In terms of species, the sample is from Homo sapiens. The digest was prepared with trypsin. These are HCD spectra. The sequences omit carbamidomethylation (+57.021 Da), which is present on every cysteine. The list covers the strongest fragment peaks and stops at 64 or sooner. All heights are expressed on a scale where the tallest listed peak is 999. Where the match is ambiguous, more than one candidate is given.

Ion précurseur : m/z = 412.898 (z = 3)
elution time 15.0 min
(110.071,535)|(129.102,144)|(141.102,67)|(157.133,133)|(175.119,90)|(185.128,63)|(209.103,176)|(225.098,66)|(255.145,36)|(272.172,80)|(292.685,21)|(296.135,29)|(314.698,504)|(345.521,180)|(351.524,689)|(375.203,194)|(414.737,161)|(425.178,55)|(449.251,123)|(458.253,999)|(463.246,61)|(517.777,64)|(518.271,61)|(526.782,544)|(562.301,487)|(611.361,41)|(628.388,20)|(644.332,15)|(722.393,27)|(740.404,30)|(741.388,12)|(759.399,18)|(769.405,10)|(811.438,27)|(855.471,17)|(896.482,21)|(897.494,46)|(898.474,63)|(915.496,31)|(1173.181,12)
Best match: IAHSAETRVPR
Est. probability: 0.99
Modified residues: none; Elemental formula: C52H89N19O16; Calculated mass: 1235.6735 Da; Bond coverage: 7 of 10; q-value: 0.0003; Protein match: Tudor and KH domain-containing protein (TDRKH, Q9Y2W6); Position in protein: 204-214; Protein's organism: Homo sapiens; Measured neutral mass: 1235.672 Da
Identified fragments: imm. H 110.071, a2 157.133, y1 175.119, b2 185.128, internal AH 209.103, internal HS 225.098, y2-NH3 255.145, y2 272.172, internal AHS 296.135, y5++ 314.698, y9+++ 351.524, y10+++ 375.203, y7++ 414.737, internal HSAE 425.178, y8-H2O++ 449.251, y8++ 458.253, y9-H2O++ 517.777, y9-NH3++ 518.271, y9++ 526.782, y10++ 562.301, y5-NH3 611.361, y5 628.388, y6-NH3 740.404, y7-NH3 811.438, y8-H2O 897.494, y8-NH3 898.474, y8 915.496